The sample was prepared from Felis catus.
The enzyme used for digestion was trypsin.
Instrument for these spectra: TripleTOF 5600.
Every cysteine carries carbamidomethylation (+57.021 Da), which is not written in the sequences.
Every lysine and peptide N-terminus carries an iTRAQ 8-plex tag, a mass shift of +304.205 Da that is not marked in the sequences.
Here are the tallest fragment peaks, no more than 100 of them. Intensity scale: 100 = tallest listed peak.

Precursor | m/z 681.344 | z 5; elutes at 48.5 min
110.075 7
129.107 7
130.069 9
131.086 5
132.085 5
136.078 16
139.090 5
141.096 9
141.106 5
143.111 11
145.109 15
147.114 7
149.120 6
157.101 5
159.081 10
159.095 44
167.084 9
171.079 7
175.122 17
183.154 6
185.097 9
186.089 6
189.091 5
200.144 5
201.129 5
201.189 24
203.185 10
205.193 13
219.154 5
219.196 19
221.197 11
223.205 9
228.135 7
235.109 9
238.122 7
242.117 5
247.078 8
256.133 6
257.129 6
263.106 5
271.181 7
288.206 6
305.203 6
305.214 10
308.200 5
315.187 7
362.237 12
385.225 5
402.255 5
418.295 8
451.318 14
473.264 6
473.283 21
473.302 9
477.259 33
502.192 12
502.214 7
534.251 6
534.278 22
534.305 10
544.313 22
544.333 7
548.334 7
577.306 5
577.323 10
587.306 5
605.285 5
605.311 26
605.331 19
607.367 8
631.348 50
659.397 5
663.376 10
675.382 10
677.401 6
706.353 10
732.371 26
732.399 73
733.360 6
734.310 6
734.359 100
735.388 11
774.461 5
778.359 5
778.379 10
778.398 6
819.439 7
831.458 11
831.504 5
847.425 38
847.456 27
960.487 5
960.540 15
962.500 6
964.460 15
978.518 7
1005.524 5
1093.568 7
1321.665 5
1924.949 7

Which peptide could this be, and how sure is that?
GDGAELIWDKDDPSAMDFVTSAANLR
Estimated confidence: secure, 99%
Lower-ranked matches: n/a

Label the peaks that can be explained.
- 175.122: y(1)
- 271.181: y(2)-17
- 288.206: y(2)
- 305.214: tag ion
- 362.237: b(1)
- 385.225: y(3)-17
- 473.283: y(4)
- 477.259: b(2)
- 502.192: PSAMD internal
- 534.278: b(3)
- 544.313: y(5)
- 577.323: a(4)
- 587.306: b(4)-18
- 605.311: b(4)
- 631.348: y(6)
- 732.399: y(7)
- 734.359: b(5)
- 831.458: y(8)
- 847.456: b(6)
- 960.540: b(7)
- 962.500: b(12)^2
- 978.518: y(9)
- 1093.568: y(10)

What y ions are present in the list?
y1, y2, y4, y5, y6, y7, y8, y9 and y10.

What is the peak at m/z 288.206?
The peak at m/z 288.206 is the ion y(2), which here means the last 2 residues (LR), charge 1+.